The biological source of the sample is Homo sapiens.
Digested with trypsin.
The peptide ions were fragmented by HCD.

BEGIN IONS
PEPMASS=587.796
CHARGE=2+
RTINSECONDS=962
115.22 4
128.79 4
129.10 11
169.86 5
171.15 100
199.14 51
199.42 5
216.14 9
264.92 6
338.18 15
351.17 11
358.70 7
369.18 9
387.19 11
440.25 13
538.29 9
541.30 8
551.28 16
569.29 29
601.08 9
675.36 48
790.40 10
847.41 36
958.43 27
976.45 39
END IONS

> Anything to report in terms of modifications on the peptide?
Yes. Mods: deamidation on N5.

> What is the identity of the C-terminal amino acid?
R = arginine.

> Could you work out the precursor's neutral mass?
1173.577 Da. Working: subtract the proton mass 1.00728 from the m/z, then multiply by 2.

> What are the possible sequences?
VVEGN[+0.9840]HTVYR [high]

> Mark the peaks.
338.18 y2, 538.29 y4, 675.36 y5, 790.40 y6, 847.41 y7, 976.45 y8, 199.14 b2, 387.19 y6-NH3^2, 958.43 y8-H2O, 171.15 a2

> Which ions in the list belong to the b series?
b2.

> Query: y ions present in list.
y2, y4, y5, y6, y7 and y8.